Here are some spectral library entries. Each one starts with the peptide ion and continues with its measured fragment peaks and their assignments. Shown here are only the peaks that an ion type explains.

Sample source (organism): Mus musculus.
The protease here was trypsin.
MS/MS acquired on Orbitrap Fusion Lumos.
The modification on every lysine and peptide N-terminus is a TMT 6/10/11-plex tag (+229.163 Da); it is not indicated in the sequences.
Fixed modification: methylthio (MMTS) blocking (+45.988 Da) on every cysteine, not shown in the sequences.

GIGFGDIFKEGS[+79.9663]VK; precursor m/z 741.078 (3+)
pico 120.080 intens. 12 imm(F)
pico 230.170 intens. 62 whole tag
pico 287.191 intens. 11 b1
pico 372.280 intens. 7 a2
pico 376.275 intens. 35 y1
pico 400.275 intens. 10 b2
pico 475.344 intens. 19 y2
pico 601.387 intens. 12 y4-H3PO4
pico 674.423 intens. 17 y8-H3PO4++
pico 697.415 intens. 8 b9++
pico 708.420 intens. 100 precursor-H3PO4+++
pico 730.430 intens. 8 y5-H3PO4
pico 735.410 intens. 10 precursor-NH3+++
pico 776.414 intens. 32 b6
pico 824.959 intens. 9 b12-H3PO4++
pico 862.492 intens. 8 y12-H3PO4++
Confidence in the match: 0.99

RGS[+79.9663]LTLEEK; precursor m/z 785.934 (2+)
pico 230.170 intens. 6 whole tag
pico 376.275 intens. 2 y1
pico 386.271 intens. 2 b1
pico 505.318 intens. 2 y2
pico 512.314 intens. 3 b3-H3PO4
pico 625.397 intens. 1 b4-H3PO4
pico 634.360 intens. 1 y3
pico 736.944 intens. 100 precursor-H3PO4++
pico 747.444 intens. 2 y4
pico 776.928 intens. 3 precursor-H2O++
pico 848.492 intens. 2 y5
pico 961.575 intens. 2 y6
pico 968.571 intens. 1 b7-H3PO4
pico 1087.619 intens. 2 y8-H3PO4
pico 1097.614 intens. 2 b8-H3PO4
Confidence in the match: 0.99

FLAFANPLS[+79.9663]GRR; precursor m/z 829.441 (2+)
pico 120.081 intens. 7 imm(F)
pico 175.119 intens. 15 y1
pico 230.170 intens. 32 whole tag
pico 349.244 intens. 5 a1
pico 377.238 intens. 13 b1
pico 490.322 intens. 10 b2
pico 561.360 intens. 9 b3
pico 667.400 intens. 4 y6-H3PO4
pico 708.427 intens. 6 b4
pico 779.465 intens. 6 b5
pico 780.453 intens. 100 precursor-H3PO4++
pico 893.508 intens. 14 b6
pico 1070.585 intens. 4 y10-H3PO4
pico 1183.666 intens. 4 y11-H3PO4
pico 1385.780 intens. 7 b11-H3PO4
Confidence in the match: 0.99

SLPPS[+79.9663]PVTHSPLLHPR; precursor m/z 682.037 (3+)
pico 110.071 intens. 38 imm(H)
pico 175.119 intens. 9 y1
pico 225.098 intens. 12 internal HS
pico 230.170 intens. 21 whole tag
pico 239.114 intens. 11 internal TH
pico 255.145 intens. 7 y2-NH3
pico 272.171 intens. 18 y2
pico 317.202 intens. 14 b1
pico 326.146 intens. 8 internal THS
pico 402.291 intens. 10 a2
pico 409.231 intens. 9 y3
pico 430.286 intens. 68 b2
pico 469.769 intens. 10 y8-H2O++
pico 527.339 intens. 8 b3
pico 564.324 intens. 11 b9-H3PO4++
pico 607.840 intens. 16 b10-H3PO4++
pico 649.377 intens. 21 precursor-H3PO4+++
pico 693.413 intens. 26 b5-H3PO4
pico 732.451 intens. 100 y6
pico 819.483 intens. 64 y7
pico 889.533 intens. 14 b7-H3PO4
pico 956.541 intens. 24 y8
pico 990.581 intens. 18 b8-H3PO4
pico 1057.589 intens. 20 y9
Confidence in the match: 0.99